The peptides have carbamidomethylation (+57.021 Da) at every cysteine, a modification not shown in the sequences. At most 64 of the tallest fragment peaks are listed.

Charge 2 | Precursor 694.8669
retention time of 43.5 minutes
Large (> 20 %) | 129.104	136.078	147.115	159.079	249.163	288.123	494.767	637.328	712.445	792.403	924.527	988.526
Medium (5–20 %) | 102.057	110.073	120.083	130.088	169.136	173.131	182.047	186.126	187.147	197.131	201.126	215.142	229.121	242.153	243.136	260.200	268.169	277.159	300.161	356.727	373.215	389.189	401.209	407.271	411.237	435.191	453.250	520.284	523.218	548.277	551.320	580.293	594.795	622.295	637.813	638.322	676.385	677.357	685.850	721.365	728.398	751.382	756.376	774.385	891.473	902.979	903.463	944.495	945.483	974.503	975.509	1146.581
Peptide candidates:
1. TGELPVAVVNM(ox)DK (prob. 0.99)
Modifications: oxidation on M11
Molecular formula: C59H101N15O21S
Theoretical neutral mass: 1387.7017 Da
Precursor mass error: +12.6 ppm
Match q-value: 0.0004
Stretches of unproven order: T1-G2, V9-D12
Identified fragments:
b(3): 288.123
y(9): 988.526
b(2): 159.079
y(1)-18: 129.104
y(9)-64: 924.527
y(1): 147.115
y(7): 792.403
y(9)^2: 494.767
b(4): 401.209
y(5): 622.295
y(7)-18: 774.385
y(6): 721.365
y(1)-17: 130.088
Imm-E: 102.057
y(8): 891.473
internal PVA: 268.169
internal GEL: 300.161
y(7)-64: 728.398
a(4): 373.215

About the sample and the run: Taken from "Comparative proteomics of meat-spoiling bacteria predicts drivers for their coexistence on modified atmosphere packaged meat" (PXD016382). Recorded for this sample: material: bacterial cells; medium: meat simulation medium; time: exponential growth phase. Proteolytic enzyme: trypsin. How were the spectra acquired? On Q Exactive HF-X, using HCD.